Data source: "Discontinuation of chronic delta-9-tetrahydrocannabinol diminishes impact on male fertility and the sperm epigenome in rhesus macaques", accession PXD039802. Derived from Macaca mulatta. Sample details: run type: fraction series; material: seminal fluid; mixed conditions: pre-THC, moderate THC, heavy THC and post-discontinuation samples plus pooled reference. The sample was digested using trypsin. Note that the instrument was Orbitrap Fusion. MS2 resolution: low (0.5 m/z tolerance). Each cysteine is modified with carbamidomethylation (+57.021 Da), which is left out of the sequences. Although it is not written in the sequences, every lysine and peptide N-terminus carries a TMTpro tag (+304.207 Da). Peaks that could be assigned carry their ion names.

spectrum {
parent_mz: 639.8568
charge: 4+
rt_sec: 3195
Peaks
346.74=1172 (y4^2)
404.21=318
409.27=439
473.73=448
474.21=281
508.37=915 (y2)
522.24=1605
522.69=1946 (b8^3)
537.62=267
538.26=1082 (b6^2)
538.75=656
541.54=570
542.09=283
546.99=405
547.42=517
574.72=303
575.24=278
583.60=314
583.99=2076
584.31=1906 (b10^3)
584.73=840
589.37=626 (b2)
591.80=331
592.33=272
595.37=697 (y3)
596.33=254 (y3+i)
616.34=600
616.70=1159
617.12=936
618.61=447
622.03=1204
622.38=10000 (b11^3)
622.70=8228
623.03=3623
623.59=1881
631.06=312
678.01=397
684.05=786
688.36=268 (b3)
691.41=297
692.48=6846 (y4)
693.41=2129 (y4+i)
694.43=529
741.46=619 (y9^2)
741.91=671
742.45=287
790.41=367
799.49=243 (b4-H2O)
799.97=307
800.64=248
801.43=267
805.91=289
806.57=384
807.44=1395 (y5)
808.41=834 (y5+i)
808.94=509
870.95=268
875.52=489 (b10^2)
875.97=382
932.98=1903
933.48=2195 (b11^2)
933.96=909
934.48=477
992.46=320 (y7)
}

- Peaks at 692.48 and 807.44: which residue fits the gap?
  The gap equals 114.96 and corresponds to aspartate (D), which has a residue mass of 115.03.

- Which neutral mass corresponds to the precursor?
  A neutral mass of 2555.398 Da follows from (m/z − 1.00728) × 4.

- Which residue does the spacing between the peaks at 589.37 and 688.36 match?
  The separation is 98.99, consistent with valine (V) at residue mass 99.07.

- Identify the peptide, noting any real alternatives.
  FHVEEEGKGQDPSGK
Match probability: 0.99

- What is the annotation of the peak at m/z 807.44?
  m/z 807.44 is y5: the last 5 residues (DPSGK), charge 1+.